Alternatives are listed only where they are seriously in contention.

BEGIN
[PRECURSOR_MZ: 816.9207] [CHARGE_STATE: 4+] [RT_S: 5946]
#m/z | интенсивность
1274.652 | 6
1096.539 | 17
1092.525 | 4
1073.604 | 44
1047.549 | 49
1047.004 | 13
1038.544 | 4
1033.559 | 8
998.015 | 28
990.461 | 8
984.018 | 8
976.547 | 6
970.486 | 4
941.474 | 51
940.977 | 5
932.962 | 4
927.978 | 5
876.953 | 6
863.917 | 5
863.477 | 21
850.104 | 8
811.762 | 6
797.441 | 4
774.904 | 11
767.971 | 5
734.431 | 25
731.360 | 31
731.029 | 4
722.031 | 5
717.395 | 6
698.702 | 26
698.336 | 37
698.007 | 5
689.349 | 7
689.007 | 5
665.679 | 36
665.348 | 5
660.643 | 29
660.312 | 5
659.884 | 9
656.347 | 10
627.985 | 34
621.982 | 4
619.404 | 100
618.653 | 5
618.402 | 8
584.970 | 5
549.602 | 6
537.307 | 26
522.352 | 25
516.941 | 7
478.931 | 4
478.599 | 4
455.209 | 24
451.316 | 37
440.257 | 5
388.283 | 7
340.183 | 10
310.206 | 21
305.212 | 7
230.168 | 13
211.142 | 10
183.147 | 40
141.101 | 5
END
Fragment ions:
  451.316 y1
  522.352 y2
  619.404 y3
  310.206 y3^2
  734.431 y4
  863.477 y5
  976.547 y6
  1073.604 y7
  537.307 y7^2
  549.602 b9^3
  990.461 b12^2
  660.643 b12^3
  1047.004 b13^2
  698.336 b13^3
  1096.539 b14^2
  731.360 b14^3
  659.884 b7-98^2
  717.395 b8-98^2
  774.904 b9-98^2
  876.953 b11-98^2
  941.474 b12-98^2
  998.015 b13-98^2
  1047.549 b14-98^2
  1274.652 b18-98^2
  183.147 int(PI-28)
  211.142 int(PI)
  340.183 int(PIE)
  455.209 int(PIED)
  305.212 intact tag
Possible sequences:
1. [TMTpro]-SRGPK[TMTpro]S[Phospho]DDDGFEIVPIEDPAK[TMTpro], more likely than not, 65%
2. [TMTpro]-S[Phospho]RGPK[TMTpro]SDDDGFEIVPIEDPAK[TMTpro], less likely, 30%
From protein: pre-rRNA 2'-O-ribose RNA methyltransferase FTSJ3 (FTSJ3, Q8IY81)
Residues: 639-659
Protein's organism: Homo sapiens
Observed mass: 3263.654 Da

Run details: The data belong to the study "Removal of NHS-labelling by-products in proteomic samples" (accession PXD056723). Organisms in this study: Homo sapiens and Bos taurus. Experimental condition: strain: Expi293; material: cell line tryptic peptides; treatment: pooled quench conditions; extract: phosphopeptide enriched (Zr IMAC); pooled channels: Tris, hydroxylamine, methylamine quench. Cleavage enzyme: trypsin. Instrument: Orbitrap Ascend; fragmentation: HCD.